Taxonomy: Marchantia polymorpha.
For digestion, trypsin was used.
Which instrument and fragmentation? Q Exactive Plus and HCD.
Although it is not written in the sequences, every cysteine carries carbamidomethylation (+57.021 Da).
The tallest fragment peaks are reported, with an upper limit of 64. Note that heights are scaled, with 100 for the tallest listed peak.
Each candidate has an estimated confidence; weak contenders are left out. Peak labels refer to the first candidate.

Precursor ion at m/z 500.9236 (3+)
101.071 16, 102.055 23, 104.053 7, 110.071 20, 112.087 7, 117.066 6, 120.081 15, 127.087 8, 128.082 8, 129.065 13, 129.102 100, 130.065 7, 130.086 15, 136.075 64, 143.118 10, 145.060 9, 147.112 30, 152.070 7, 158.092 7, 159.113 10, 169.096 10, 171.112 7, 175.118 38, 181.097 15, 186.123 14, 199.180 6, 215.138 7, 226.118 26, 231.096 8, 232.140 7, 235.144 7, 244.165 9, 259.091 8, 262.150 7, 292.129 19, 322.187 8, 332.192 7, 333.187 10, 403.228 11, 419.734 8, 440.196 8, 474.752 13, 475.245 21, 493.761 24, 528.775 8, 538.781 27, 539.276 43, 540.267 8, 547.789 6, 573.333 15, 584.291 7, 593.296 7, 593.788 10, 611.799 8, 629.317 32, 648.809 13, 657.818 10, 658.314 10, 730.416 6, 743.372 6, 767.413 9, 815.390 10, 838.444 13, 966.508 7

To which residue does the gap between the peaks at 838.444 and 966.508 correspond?
Observed difference: 128.064. Matching residue: glutamine (Q). Residue mass: 128.059.

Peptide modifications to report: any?
Modifications to report: none.

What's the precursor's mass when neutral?
Evaluating 3 × (m/z − 1.00728) gives 1499.749 Da.

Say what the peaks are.
101.07 imm(Q), 110.07 imm(H), 117.07 a2, 129.10 y1-H2O, 130.09 y1-NH3, 136.08 imm(Y), 145.06 b2, 147.11 y1, 226.12 b3-H2O, 332.19 y4, 403.23 y5, 475.25 y11-NH3²⁺, 539.28 y12-NH3²⁺, 547.79 y12²⁺, 573.33 y7, 629.32 y13²⁺, 767.41 y9, 838.44 y10, 966.51 y11

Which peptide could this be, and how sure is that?
GSVYQQAGHAVAGGAK
Assignment confidence: very strong, 99%
Also possible: n/a

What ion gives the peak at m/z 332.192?
The peak at m/z 332.192 comes from y4, that is, the last 4 residues (GGAK), charge 1+.

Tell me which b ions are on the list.
b2.

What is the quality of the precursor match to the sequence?
Referenced to the computed m/z of 500.9233, the error is +0.6 ppm.